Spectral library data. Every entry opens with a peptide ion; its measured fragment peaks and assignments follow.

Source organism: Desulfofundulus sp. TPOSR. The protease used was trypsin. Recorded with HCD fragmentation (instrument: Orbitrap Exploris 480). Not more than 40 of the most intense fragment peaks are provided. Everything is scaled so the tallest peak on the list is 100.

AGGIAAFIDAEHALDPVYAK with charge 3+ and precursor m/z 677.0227
• 120.081 <24> <imm(F)>
• 129.066 <16> <b2>
• 129.103 <17> <y1-H2O>
• 136.076 <23> <imm(Y)>
• 143.119 <48>
• 147.113 <23> <y1>
• 186.088 <34> <b3>
• 200.141 <14> <y2-H2O>
• 218.151 <30> <y2>
• 228.135 <10> <internal-GGI>
• 257.126 <19>
• 271.178 <90> <a4>
• 290.152 <17> <internal-AAF>
• 299.173 <32> <b4>
• 325.188 <12>
• 342.215 <22> <a5>
• 370.210 <16> <b5>
• 381.215 <38> <y3>
• 413.252 <10>
• 507.277 <11> <y9²⁺>
• 577.337 <100> <y5>
• 637.297 <11>
• 664.830 <18> <y12²⁺>
• 692.364 <13> <y6>
• 721.374 <25> <y13²⁺>
• 752.325 <10>
• 794.907 <40> <y14²⁺>
• 805.445 <13> <y7>
• 830.427 <42> <y15²⁺>
• 855.406 <12>
• 865.946 <68> <y16²⁺>
• 876.486 <26> <y8>
• 926.441 <11>
• 1012.480 <16>
• 1013.542 <31> <y9>
• 1083.516 <24>
• 1142.587 <11> <y10>
• 1154.553 <35>
• 1328.653 <22> <y12>
• 1350.671 <11>
Conf.: 0.99

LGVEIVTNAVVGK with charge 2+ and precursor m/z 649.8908
• 120.081 <8>
• 129.103 <25> <y1-H2O>
• 157.098 <11> <internal-GV>
• 171.114 <21> <b2>
• 183.150 <16>
• 201.125 <8> <internal-VT>
• 204.135 <27> <y2>
• 211.144 <6>
• 215.140 <8> <internal-EI-CO>
• 225.161 <10>
• 229.119 <19> <internal-VE>
• 243.136 <6> <internal-EI>
• 270.182 <26> <b3>
• 286.141 <19> <internal-GVE>
• 303.204 <29> <y3>
• 342.203 <7> <internal-VEI>
• 371.231 <16> <a4>
• 386.205 <17> <internal-VTNA>
• 399.225 <52> <b4>
• 402.273 <12> <y4>
• 473.313 <8> <y5>
• 484.317 <17> <a5>
• 485.270 <18>
• 498.290 <6>
• 499.293 <7>
• 512.311 <15> <b5>
• 584.345 <7> <y12-H2O²⁺>
• 587.355 <16> <y6>
• 598.358 <6>
• 628.330 <7>
• 640.876 <9>
• 688.401 <68> <y7>
• 786.463 <10>
• 787.470 <100> <y8>
• 900.556 <63> <y9>
• 987.558 <6>
• 1011.593 <8> <y10-H2O>
• 1029.598 <60> <y10>
• 1088.598 <18>
• 1185.685 <17> <y12>
Conf.: 0.99